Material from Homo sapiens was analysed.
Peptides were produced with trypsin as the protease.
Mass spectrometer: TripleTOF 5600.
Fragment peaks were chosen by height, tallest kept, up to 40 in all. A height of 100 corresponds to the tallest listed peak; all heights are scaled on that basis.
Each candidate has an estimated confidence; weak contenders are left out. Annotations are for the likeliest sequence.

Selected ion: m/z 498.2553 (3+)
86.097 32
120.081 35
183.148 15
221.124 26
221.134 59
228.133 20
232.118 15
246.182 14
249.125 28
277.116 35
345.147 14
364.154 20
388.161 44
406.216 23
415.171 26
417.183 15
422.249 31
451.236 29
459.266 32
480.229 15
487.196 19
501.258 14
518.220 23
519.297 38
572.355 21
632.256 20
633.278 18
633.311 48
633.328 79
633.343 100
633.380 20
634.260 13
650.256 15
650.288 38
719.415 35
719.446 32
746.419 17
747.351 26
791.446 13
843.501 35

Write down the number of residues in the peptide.
Its length is 13 residues.

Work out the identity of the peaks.
246.182 = y2+, 406.216 = y3+, 519.297 = y4+, 633.343 = y5+, 746.419 = y6+, 422.249 = y7++, 249.125 = b2+, 364.154 = b3+, 650.288 = b6+, 747.351 = b7+, 417.183 = b4-H2O+, 518.220 = b5-H2O+, 221.124 = a2+, 86.097 = immonium L/I, 120.081 = immonium F

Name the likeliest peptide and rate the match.
TFDATNPLNLC[+57.0215]VK
Probability: 99%

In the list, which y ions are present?
y2, y3, y4, y5, y6 and y7.

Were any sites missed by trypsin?
No missed cleavages.

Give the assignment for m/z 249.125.
Ion b2+ is the peak at m/z 249.125: the first 2 residues (TF), charge 1+.

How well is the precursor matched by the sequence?
That is an error of +3.3 ppm, since the calculated m/z is 498.2537.